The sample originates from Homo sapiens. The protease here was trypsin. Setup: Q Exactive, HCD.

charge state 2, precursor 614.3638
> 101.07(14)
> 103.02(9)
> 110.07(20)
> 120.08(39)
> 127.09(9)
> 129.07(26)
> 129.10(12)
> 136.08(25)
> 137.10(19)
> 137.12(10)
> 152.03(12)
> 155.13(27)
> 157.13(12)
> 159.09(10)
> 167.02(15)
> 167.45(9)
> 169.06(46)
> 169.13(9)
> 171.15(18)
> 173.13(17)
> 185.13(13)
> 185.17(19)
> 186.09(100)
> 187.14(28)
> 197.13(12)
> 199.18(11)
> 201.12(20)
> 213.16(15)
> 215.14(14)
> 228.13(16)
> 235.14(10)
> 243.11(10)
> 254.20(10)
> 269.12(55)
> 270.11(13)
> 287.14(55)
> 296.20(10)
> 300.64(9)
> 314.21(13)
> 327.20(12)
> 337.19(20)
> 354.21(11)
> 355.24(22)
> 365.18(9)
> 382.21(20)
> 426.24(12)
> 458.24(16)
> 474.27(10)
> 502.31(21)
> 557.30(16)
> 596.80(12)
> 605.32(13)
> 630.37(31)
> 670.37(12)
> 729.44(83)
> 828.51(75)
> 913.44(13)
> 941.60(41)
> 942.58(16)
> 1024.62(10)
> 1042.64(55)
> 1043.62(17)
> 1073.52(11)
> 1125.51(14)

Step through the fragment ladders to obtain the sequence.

The precursor ion at m/z 614.3638 carries charge 2+, so its neutral mass is 1226.713 Da.

From a start of water plus a proton (19.018), the y ions read from the C-terminal end:
y1 155.13: +136.11 = K(+8.01)
y2 254.20: +99.07 = V
y3 355.24: +101.04 = T
y4 502.31: +147.07 = F
y5 630.37: +128.06 = Q
y6 729.44: +99.07 = V
y7 828.51: +99.07 = V
y8 941.60: +113.09 = L/I
y9 1042.64: +101.04 = T
The gap from the last y ion to the whole peptide (MH+) is 185.08, which corresponds to tentatively A + N, or G + Q, order unknown

b ladder, read from the N-terminal end, beginning with a proton (1.007):
b2 186.09: +185.08 = tentatively A + N, or G + Q, order unknown
b3 287.14: +101.05 = T

That gives [185.08]TLVVQFTVK[+8.0142]; these steps do not settle the rest. Any L could be I.

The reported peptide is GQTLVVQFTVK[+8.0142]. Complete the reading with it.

- GQ: calculated 185.080, observed 185.08
The peptide's calculated mass is 1226.711 Da.

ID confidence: 0.99
Peak assignments: {"y1 +K[+8.0142]": 155.13, "y2 +V": 254.20, "y3 +T": 355.24, "y4 +F": 502.31, "y5 +Q": 630.37, "y6 +V": 729.44, "y7 +V": 828.51, "y8 +L": 941.60, "y9 +T": 1042.64, "b2 +GQ": 186.09, "b3 +T": 287.14, "y1-H2O": 137.12, "y9-H2O": 1024.62, "b2-NH3": 169.06, "b3-H2O": 269.12, "b3-NH3": 270.11, "b4-H2O": 382.21, "int TV-CO": 173.13, "int LV-CO": 185.17, "int TL-CO": 187.14, "int TL-H2O": 197.13, "int TV": 201.12, "int LV": 213.16, "int TL": 215.14, "int VQ": 228.13, "int TLV-H2O": 296.20, "int TLV": 314.21, "int VVQ": 327.20, "int VVQF": 474.27, "imm Q": 101.07, "imm F": 120.08}